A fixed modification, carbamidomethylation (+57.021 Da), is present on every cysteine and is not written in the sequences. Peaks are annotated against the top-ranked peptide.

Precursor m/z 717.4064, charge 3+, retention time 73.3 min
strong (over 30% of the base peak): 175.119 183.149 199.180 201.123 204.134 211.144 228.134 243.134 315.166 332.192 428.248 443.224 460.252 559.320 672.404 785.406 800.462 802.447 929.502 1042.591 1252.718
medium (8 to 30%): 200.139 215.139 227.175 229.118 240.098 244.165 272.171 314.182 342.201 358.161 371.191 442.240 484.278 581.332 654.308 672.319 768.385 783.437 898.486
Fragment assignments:
- 315.166: b_3+
- 183.149: int LP-CO
- 559.320: y_5+
- 443.224: y_4-NH3+
- 211.144: int LP
- 460.252: y_4+
- 929.502: y_8+
- 201.123: b_2+
- 199.180: int IL-CO
- 1252.718: y_11+
- 800.462: y_7+
- 785.406: b_7+
- 672.404: y_6+
- 332.192: y_3+
- 204.134: y_2+
- 228.134: int NI
- 243.134: int IQ[Deamidated]
- 1042.591: y_9+
- 428.248: b_4+
- 229.118: int DI
- 371.191: int LEQ
- 227.175: int IL
- 783.437: y_7-NH3+
- 898.486: b_8+
- 314.182: y_3-H2O+
- 442.240: y_4-H2O+
- 581.332: int PLLEQ
- 484.278: int LLEQ
- 654.308: b_6-H2O+
- 215.139: int IQ[Deamidated]-CO
- 358.161: int IQ[Deamidated]D
- 200.139: int NI-CO
- 672.319: b_6+
- 342.201: int DIL
Sequence: ISNIQ[Deamidated]DILPLLEQIVQQGK
Confidence in the match: 0.95
Alternative assignments: none close
Modifications: deamidation on Q5; Elemental formula: C96H164N24O31; Precursor error: -1.0 ppm; Explained intensity: 89%; Bond coverage: 14 of 18; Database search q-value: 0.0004; Species: Acetivibrio thermocellus; Measured neutral mass: 2149.197 Da

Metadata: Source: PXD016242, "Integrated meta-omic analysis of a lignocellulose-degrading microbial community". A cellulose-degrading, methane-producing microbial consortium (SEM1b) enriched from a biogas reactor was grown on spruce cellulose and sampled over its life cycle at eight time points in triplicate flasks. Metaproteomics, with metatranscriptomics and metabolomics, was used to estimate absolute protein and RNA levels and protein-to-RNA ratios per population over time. Sample details: organism: SEM1b microbial consortium (Ruminiclostridium thermocellum, Coprothermobacter proteolyticus, Methanothermobacter thermautotrophicus and others); material: cells from culture; medium: spruce cellulose medium; time: 13 h. The proteins were cleaved with trypsin. Acquired on Q Exactive with HCD.